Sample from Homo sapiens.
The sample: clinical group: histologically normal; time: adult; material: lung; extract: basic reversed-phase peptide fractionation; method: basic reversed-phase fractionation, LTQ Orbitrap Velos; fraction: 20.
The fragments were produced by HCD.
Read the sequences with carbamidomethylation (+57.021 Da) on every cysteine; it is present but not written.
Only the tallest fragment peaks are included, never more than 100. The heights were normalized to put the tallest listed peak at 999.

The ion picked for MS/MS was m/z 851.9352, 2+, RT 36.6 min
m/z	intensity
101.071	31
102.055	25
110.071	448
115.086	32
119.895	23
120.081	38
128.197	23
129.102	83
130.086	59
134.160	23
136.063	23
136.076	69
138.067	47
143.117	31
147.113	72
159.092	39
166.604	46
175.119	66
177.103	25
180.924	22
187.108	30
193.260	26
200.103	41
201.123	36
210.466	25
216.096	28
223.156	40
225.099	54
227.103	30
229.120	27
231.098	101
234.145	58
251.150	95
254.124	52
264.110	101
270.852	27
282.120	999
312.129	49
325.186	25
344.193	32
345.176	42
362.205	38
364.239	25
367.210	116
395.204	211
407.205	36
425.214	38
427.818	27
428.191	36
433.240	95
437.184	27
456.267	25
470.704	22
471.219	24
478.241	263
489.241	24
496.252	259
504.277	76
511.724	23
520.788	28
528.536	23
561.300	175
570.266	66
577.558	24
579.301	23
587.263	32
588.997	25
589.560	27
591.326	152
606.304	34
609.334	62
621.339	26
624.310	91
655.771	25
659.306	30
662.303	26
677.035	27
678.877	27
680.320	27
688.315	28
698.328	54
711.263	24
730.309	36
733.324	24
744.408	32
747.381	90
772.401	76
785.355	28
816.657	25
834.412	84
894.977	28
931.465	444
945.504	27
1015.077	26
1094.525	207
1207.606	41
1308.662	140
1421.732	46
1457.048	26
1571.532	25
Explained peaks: imm(Q) (101.071), imm(H) (110.071), y1-H2O (129.102), y1-NH3 (130.086), imm(Y) (136.076), y1 (147.113), imm(W) (159.092), int AQ (200.103), int HI-CO (223.156), y2 (234.145), int HI (251.150), a3 (254.124), b3-H2O (264.110), b3 (282.120), y3-H2O (344.193), y3-NH3 (345.176), y3 (362.205), a4 (367.210), b4 (395.204), int PSWG (428.191), y4 (433.240), b5-H2O (478.241), b5 (496.252), y5 (504.277), y6 (561.300), int PSWGAA (570.266), b6-H2O (591.326), b6 (609.334), a7 (744.408), y7 (747.381), b7 (772.401), y8 (834.412), y9 (931.465), y10 (1094.525), y11 (1207.606), y12 (1308.662), y13 (1421.732)
Candidates:
1. SGHITIYPSWGAAQSK (99%)
Elemental formula: C77H115N21O23
Calculated mass: 1701.8475 Da
Mass error: +4.9 ppm
Backbone bonds with an ion: 13 of 15
Protein match: Laminin subunit alpha-3 (LAMA3, Q16787)
Location: 800-815
Precursor neutral mass: 1701.856 Da
Order not shown by the fragments: S1-H3